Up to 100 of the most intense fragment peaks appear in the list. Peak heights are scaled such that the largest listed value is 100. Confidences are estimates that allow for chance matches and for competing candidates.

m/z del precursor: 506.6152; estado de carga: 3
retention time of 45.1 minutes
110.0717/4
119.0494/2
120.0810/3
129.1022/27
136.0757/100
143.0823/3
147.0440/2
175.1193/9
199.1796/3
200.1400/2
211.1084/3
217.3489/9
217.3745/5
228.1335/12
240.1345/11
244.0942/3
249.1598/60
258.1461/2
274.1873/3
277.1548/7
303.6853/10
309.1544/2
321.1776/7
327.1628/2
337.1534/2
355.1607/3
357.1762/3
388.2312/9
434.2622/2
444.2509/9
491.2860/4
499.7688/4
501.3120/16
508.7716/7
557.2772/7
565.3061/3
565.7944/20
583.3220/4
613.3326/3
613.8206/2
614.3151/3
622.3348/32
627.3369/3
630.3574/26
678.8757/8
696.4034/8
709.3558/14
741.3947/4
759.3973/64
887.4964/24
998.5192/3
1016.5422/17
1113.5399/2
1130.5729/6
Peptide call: AGKPAGTLISMGISSK
Probability: 90%
Alternative assignments: none
Modifications: none; Formula: C65H116N18O21S; Calculated mass: 1516.8283 Da; Precursor mass error: -3.0 ppm; Backbone bonds with an ion: 6 of 15; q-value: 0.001; Protein match: Cysteine desulfurase (IGS65_003920, A0AAX1K561); Location: 328-343; Neutral mass: 1516.824 Da; Residues the ladder does not order: A1-T7, S10-M11, S14-K16
Ions assigned: y(3) +SSK at 321.1776, y(4) +I at 434.2622, y(5) +G at 491.2860, y(7) +SM at 709.3558, b(7) at 583.3220, b(8) +L at 696.4034, y(1)-H2O at 129.1022, b(3)-NH3 at 240.1345, b(3)-H2O^2+ at 120.0810, b(7)-H2O at 565.3061
Likely co-fragmented peptide: YILNEKEELNVR (3+, m/z 507.27): y(1) at 175.1193, y(2) at 274.1873, b(2) at 277.1548, y(3) at 388.2312, y(4) at 501.3120, y(5) at 630.3574, y(6) at 759.3973, y(7) at 887.4964, y(8) at 1016.5422

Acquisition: Origin (species): Streptococcus mutans serotype C. Sample conditions: material: cytoplasmic membrane; medium: Terleckyj defined medium; genotype: wild type. The enzyme used for digestion was trypsin. Spectra were acquired on Q Exactive HF.